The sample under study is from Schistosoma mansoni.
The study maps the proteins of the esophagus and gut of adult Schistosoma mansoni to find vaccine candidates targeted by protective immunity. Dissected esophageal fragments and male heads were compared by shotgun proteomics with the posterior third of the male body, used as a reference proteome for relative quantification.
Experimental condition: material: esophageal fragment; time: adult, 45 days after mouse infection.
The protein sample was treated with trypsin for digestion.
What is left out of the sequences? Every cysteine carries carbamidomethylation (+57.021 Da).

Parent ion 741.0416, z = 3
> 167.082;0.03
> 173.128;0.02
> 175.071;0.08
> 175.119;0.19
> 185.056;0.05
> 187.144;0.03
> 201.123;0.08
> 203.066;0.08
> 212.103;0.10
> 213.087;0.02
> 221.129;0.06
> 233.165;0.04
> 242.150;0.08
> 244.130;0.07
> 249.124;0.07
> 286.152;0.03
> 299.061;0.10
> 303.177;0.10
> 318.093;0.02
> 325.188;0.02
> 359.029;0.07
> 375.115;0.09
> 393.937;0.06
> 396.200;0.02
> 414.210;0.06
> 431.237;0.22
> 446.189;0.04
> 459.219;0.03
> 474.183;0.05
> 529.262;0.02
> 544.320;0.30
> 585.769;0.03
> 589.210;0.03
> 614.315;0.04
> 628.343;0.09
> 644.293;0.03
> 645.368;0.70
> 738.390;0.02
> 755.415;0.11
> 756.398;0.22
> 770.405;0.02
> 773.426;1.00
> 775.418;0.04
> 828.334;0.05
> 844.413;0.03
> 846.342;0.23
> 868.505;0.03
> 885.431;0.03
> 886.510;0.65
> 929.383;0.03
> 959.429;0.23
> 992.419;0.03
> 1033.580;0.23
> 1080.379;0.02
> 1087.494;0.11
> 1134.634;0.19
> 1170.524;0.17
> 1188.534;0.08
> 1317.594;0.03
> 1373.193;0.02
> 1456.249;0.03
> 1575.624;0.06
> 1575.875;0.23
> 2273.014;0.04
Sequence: DSDGVDKELQTFIQTIQQR (confidence 99%)
PTMs: none
Theoretical neutral mass: 2220.1022 Da
Mass error: +0.3 ppm
Matched intensity: 81%
Backbone bonds with an ion: 16 of 18
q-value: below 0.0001
Order taken from the database: D1-S2, K7-E8
Matched peaks: 175.071 [a2+], 175.119 [y1+], 185.056 [b2-H2O+], 203.066 [b2+], 221.129 [internal TF-CO], 242.150 [internal LQ], 244.130 [internal DK], 249.124 [internal TF], 286.152 [y2-NH3+], 303.177 [y2+], 318.093 [b3+], 375.115 [b4+], 414.210 [y3-NH3+], 431.237 [y3+], 446.189 [a5+], 474.183 [b5+], 544.320 [y4+], 585.769 [b11-H2O++], 589.210 [b6+], 628.343 [y5-NH3+], 645.368 [y5+], 755.415 [y6-H2O+], 756.398 [y6-NH3+], 773.426 [y6+], 828.334 [b8-H2O+], 846.342 [b8+], 868.505 [y7-H2O+], 886.510 [y7+], 959.429 [b9+], 1033.580 [y8+], 1087.494 [b10+], 1134.634 [y9+], 1170.524 [b11-H2O+], 1188.534 [b11+], 1317.594 [b12-H2O+]